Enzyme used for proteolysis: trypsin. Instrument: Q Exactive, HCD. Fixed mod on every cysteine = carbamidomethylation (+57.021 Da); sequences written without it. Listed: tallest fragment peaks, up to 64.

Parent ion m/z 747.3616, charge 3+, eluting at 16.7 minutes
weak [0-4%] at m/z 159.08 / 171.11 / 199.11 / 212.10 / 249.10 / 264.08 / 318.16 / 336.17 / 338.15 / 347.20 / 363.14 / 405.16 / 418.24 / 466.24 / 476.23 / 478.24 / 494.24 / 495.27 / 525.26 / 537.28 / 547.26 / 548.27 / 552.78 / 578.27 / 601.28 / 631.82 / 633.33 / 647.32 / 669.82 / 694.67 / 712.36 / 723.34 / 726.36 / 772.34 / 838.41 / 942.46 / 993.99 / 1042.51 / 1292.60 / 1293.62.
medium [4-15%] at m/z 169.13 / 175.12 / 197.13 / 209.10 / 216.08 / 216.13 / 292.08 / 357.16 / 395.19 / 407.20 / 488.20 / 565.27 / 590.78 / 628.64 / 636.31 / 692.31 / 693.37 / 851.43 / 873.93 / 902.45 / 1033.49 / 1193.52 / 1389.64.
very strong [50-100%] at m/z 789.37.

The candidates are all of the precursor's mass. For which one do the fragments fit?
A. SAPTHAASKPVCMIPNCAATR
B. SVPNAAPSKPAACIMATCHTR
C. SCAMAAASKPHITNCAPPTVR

SAPTHAASKPVCMIPNCAATR (A).

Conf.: 99%
Labelled peaks: {"b2": 159.08, "int(PV-CO)": 169.13, "int(PT-CO)": 171.11, "y1": 175.12, "int(PV)": 197.13, "int(PT)": 199.11, "int(HA)": 209.10, "int(PN)": 212.10, "int(SK)": 216.13, "int(CM-CO)": 264.08, "int(CM)": 292.08, "int(PTH-H2O)": 318.16, "int(PTH)": 336.17, "y6-NH3^2": 338.15, "y3": 347.20, "int(PVC)": 357.16, "y7^2": 395.19, "int(CMI)": 405.16, "int(APTH)": 407.20, "y4": 418.24, "a5": 466.24, "b5-H2O": 476.23, "int(PTHAA)": 478.24, "int(PVCM)": 488.20, "b5": 494.24, "a6": 537.28, "b6-H2O": 547.26, "b6": 565.27, "y5": 578.27, "int(PVCMI)": 601.28, "b7": 636.31, "b13^2": 669.82, "y6": 692.31, "y19^3": 694.67, "b8": 723.34, "b14^2": 726.36, "y7-NH3": 772.34, "y7": 789.37, "y15^2": 838.41, "b9": 851.43, "y16^2": 873.93, "y8": 902.45, "y17^2": 942.46, "y9": 1033.49, "y10": 1193.52, "y11": 1292.60, "y12": 1389.64}